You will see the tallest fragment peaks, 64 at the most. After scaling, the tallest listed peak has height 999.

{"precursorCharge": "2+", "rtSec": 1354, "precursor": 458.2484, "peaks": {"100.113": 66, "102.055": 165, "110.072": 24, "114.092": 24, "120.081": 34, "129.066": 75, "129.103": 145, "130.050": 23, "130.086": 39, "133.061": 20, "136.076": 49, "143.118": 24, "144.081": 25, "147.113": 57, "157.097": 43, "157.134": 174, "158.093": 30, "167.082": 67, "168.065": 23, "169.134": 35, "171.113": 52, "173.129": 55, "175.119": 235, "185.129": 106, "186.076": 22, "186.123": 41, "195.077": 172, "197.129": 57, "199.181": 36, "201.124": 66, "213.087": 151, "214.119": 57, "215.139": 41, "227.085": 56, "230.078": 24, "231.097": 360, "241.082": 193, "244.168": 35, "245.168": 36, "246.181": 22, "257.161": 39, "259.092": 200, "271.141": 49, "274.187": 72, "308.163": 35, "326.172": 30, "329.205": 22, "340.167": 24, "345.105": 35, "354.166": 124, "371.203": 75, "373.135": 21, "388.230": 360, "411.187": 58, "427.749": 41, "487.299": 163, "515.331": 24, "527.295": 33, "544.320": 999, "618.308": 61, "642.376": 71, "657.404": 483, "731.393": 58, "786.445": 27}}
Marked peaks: 175.119 = y1 +R; 274.187 = y2 +V; 388.230 = y3 +N; 487.299 = y4 +V; 544.320 = y5 +G; 657.404 = y6 +L; 329.205 = y6++; 786.445 = y7 +E; 259.092 = b2 +EE; 158.093 = y1-NH3; 257.161 = y2-NH3; 371.203 = y3-NH3; 527.295 = y5-NH3; 241.082 = b2-H2O; 354.166 = b3-H2O; 411.187 = b4-H2O; 102.055 = a1; 231.097 = a2; 129.103 = internal GV-CO; 143.118 = internal LG-CO; 157.097 = internal GV; 171.113 = internal LG; 186.123 = internal VN-CO; 214.119 = internal VN; 271.141 = internal GVN
ID: EELGVNVR (prob. 99%)
Modified residues: none
Elemental formula: C38H66N12O14
Bonds covered: 7 of 7
Measured neutral mass: 914.482 Da
Residues the ladder does not order: none

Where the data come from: The protease used was trypsin. Acquired on Q Exactive HF with HCD.